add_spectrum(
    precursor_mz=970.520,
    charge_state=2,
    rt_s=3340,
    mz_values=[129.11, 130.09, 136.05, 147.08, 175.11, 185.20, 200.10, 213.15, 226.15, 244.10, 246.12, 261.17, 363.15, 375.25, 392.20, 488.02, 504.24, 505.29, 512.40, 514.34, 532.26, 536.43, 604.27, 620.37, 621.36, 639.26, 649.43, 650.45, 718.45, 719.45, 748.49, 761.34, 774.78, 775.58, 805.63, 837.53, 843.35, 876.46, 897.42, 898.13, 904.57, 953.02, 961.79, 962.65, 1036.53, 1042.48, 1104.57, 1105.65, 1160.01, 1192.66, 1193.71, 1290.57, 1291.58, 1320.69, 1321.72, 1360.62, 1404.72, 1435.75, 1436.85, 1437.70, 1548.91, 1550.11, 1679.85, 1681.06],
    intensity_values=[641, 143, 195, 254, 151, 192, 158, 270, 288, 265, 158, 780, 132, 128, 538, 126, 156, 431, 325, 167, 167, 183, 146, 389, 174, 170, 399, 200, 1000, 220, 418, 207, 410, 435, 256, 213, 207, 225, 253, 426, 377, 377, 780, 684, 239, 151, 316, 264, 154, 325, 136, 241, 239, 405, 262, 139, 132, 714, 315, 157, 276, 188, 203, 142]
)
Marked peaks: 147.08 [y1 +K], 261.17 [y2 +N], 392.20 [y3 +M], 505.29 [y4 +L], 620.37 [y5 +D], 1036.53 [y9], 1192.66 [y11 +GV], 512.40 [b4], 649.43 [b5 +H], 748.49 [b6 +V], 805.63 [b7 +G], 904.57 [b8 +V], 1104.57 [b10 +SL], 1320.69 [b12 +TD], 1435.75 [b13 +D], 718.45 [b13 2+], 1548.91 [b14 +L], 1679.85 [b15 +M], 129.11 [y1-H2O], 375.25 [y3-NH3], 961.79 [parent-H2O 2+], 621.36 [y5 isotope], 650.45 [b5 isotope], 1105.65 [b10 isotope], 1193.71 [y11 isotope], 1321.72 [b12 isotope], 1436.85 [b13 isotope]
Top hit: LRLEHVGVSLTDDLMNK
Certainty: firm, 99%
Mods: none
Chemical formula: C83H142N24O27S
Calculated monoisotopic mass: 1939.0197 Da
Share of listed intensity explained: 56%
Cleavages seen: 11 of 16
Neutral mass: 1939.025 Da

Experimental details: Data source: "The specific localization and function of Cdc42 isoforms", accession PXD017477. This one is from Homo sapiens. Sample details: strain: HEK; material: cell lysate; extract: GFP-Trap immunoprecipitation, on-bead trypsin/LysC digest; time: 2 days after transfection. The digesting enzyme was trypsin. Spectra were recorded on Orbitrap Fusion using HCD fragmentation. Fragments were measured at unit resolution, so match them within 0.5 m/z.